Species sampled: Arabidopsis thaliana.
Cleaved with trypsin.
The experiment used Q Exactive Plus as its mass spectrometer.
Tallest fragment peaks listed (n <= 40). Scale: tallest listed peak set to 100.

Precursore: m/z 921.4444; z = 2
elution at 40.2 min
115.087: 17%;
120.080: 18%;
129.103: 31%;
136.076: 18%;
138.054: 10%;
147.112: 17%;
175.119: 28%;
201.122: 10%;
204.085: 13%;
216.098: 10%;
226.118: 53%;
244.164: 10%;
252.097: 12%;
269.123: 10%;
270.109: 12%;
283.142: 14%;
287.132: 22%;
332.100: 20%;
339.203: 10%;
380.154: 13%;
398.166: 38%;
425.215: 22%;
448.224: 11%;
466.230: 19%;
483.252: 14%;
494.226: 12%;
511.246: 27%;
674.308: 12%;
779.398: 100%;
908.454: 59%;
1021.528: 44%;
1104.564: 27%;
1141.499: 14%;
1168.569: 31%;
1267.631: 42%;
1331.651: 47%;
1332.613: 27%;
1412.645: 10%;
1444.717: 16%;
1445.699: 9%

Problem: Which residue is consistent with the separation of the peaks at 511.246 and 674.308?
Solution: Gap 163.062: tyrosine (Y), residue mass 163.063.

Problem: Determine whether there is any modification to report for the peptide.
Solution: Yes, namely oxidation on M7.

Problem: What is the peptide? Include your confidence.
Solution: DGPQLYM[Oxidation]IEPSGISYR (secure)

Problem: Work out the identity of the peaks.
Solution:
mz,ion
175.119,y1
425.215,y3
779.398,y7
908.454,y8
1021.528,y9
1168.569,y10
1331.651,y11
1444.717,y12
270.109,b3
398.166,b4
511.246,b5
674.308,b6
1104.564,y10-CH4SO
1267.631,y11-CH4SO
252.097,b3-H2O
380.154,b4-H2O
494.226,b5-NH3
201.122,internal-IS
226.118,internal-PQ
283.142,internal-GPQ
339.203,internal-PQL
136.076,immonium Y

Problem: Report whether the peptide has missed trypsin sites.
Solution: No site was missed.

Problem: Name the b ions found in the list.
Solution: b3, b4, b5 and b6.

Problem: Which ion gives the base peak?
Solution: The peak at m/z 779.398 comes from y7, that is, the last 7 residues (PSGISYR), charge 1+.